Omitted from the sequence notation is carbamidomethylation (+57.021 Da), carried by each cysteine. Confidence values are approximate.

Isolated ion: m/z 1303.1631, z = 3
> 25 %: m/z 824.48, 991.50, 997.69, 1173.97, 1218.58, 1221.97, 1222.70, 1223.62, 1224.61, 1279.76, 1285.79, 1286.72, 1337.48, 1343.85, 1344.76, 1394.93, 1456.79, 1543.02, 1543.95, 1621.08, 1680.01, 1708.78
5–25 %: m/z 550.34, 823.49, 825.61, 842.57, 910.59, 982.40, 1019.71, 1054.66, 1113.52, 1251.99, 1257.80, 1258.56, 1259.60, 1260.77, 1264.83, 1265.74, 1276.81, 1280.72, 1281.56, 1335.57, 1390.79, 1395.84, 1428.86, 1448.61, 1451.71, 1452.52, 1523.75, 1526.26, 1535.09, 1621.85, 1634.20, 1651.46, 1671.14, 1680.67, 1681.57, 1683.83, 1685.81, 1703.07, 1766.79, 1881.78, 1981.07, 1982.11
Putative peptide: no peptide assigned

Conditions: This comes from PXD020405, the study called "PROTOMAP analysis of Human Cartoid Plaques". The sample under study is from Homo sapiens. Recorded for this sample: material: carotid atherosclerotic plaque tissue; clinical group: carotid atherosclerosis; method: SDS-PAGE in-gel tryptic digest, label-free LC-MS/MS; fraction: gel band 1. Protease: trypsin. Fragmentation mode: CID. MS2 resolution: low (0.5 m/z tolerance).